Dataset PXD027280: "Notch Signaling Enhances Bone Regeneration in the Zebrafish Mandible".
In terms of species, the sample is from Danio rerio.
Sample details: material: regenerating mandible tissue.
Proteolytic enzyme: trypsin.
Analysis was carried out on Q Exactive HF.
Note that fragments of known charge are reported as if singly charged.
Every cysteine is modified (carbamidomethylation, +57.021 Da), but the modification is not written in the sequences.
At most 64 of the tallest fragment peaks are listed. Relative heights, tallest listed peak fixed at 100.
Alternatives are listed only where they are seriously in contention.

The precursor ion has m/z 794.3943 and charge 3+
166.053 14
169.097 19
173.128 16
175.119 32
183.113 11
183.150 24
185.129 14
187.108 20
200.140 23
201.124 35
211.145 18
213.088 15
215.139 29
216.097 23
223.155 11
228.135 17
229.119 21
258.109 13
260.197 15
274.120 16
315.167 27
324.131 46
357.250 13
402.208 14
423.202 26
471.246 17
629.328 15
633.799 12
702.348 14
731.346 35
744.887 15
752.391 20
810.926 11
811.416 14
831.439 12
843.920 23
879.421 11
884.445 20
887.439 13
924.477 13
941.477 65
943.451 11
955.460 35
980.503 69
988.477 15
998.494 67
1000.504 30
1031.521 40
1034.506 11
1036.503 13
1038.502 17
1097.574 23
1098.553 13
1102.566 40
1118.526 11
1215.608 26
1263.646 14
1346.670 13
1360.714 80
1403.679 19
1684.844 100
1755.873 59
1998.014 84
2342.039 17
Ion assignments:
m/z 731.35: y7+
m/z 941.48: y9+
m/z 471.25: y9++
m/z 998.49: y10+
m/z 1097.57: y11+
m/z 810.93: y15++
m/z 324.13: b3+
m/z 423.20: b4+
m/z 1036.50: b10+
m/z 980.50: y10-H2O+
m/z 633.80: b12-H2O++
Putative IDs:
  GEHVPGSPFQFTVGPLGEGGFHK, 0.90
Modifications: none; Molecular formula: C110H157N29O31; Error: +0.4 ppm; Cleavages seen: 8 of 22; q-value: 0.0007; Precursor neutral mass: 2380.161 Da; Order not fixed by the main ion series: G1-H3, P5-P8, F9-Q10, F11-T12, P15-L16, G17-K23